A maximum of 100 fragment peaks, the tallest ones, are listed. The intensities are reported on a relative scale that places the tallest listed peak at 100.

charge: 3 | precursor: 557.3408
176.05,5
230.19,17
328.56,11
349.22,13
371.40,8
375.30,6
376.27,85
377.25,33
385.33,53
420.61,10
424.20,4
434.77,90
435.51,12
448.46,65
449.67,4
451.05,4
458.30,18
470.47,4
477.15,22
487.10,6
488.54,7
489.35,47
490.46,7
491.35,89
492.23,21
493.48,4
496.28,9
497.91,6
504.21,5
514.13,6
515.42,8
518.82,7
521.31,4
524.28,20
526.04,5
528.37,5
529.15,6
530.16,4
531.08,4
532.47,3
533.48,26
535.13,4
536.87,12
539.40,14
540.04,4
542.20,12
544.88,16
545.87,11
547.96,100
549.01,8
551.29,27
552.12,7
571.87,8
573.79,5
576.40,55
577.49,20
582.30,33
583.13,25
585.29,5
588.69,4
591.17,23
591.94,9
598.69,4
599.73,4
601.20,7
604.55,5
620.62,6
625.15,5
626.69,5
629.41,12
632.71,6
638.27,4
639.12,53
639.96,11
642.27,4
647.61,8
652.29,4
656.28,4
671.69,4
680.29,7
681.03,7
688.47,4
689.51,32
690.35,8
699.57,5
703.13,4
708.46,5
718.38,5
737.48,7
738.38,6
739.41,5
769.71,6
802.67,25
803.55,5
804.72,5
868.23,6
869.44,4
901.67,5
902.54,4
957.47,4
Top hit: [TMT6plex]-EC[Carbamidomethyl]HLVILSLK[TMT6plex]
Estimated confidence: near certain, 99%
Also possible: nothing close
PTMs: a TMT 6/10/11-plex tag on the N-terminus, carbamidomethylation on C2 and a TMT 6/10/11-plex tag on K10
Elemental formula: C70[13C]8H134N16[15N]2O19S
Monoisotopic mass: 1669.0002 Da
Mass error: +0.2 ppm
From protein: Nucleolus and neural progenitor protein (NEPRO, Q6NW34)
Position in protein: 45-54
Observed mass: 1669.001 Da
Assignments:
376.27 → y1
385.33 → b4++
434.77 → b5++
489.35 → y2
490.46 → y2 isotope
491.35 → b6++ or a2
547.96 → b7++
576.40 → y3
577.49 → y3 isotope
582.30 → b8-H2O++
591.17 → b8++
638.27 → b3-H2O
639.12 → b9-H2O++
647.61 → y9-H2O++ or b9++
656.28 → b3
689.51 → y4
690.35 → y4 isotope
802.67 → y5
803.55 → y5 isotope
901.67 → y6
902.54 → y6 isotope

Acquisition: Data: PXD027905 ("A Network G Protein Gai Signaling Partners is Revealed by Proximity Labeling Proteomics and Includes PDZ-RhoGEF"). The sample was obtained from Homo sapiens. Digestion of the proteins employed trypsin. Instrument: Orbitrap Fusion; fragmentation: CID. Fragments were measured at unit resolution, so match them within 0.5 m/z.